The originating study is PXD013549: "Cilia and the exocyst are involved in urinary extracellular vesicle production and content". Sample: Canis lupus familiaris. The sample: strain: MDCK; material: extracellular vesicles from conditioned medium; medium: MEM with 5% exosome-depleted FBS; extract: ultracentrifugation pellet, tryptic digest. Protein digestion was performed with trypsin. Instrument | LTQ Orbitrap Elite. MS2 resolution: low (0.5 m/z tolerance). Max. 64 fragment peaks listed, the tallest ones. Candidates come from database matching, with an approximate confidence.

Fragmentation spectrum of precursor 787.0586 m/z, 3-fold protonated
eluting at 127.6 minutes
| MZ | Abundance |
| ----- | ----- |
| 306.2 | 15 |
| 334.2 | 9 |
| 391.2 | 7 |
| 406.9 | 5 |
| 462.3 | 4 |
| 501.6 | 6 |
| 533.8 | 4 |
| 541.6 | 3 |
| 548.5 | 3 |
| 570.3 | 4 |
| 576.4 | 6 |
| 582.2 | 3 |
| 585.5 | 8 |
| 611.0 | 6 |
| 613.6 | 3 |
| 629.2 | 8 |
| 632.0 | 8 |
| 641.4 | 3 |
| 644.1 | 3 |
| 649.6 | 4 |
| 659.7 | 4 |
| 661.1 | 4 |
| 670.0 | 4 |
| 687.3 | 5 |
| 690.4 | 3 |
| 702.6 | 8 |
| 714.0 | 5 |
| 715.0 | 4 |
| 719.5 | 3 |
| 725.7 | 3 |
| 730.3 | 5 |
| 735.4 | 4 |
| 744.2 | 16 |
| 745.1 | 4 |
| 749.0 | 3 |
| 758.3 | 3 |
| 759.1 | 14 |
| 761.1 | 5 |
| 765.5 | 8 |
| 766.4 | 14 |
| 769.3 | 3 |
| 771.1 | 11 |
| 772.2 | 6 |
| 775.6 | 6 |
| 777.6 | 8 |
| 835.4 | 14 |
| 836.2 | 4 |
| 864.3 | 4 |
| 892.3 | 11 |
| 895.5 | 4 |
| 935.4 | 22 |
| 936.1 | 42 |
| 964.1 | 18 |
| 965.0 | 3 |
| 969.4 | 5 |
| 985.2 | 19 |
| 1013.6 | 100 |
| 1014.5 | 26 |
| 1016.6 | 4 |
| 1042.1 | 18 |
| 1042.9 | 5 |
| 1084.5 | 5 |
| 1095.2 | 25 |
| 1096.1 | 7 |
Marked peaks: {"969.4": "y(8)", "1084.5": "y(9) +D", "835.4": "y(14)^2+", "892.3": "y(15)^2+ +L", "935.4": "y(16)^2+ +S", "985.2": "y(17)^2+ +V", "1013.6": "y(18)^2+ +G", "1095.2": "y(19)^2+ +Y", "334.2": "b(2) +(+57.02)-LY", "391.2": "b(3) +G", "690.4": "b(6) +VSL", "306.2": "a(2) or y(5)^2+"}
Peptide: (+57.02)-LYGVSLC(+57.02)QAILDETKGDYEK
Probability: 0.85
Modified residues: carbamidomethylation on the N-terminus and carbamidomethylation on C7 | Mass error: +5.4 ppm | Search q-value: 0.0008 | Measured neutral mass: 2358.154 Da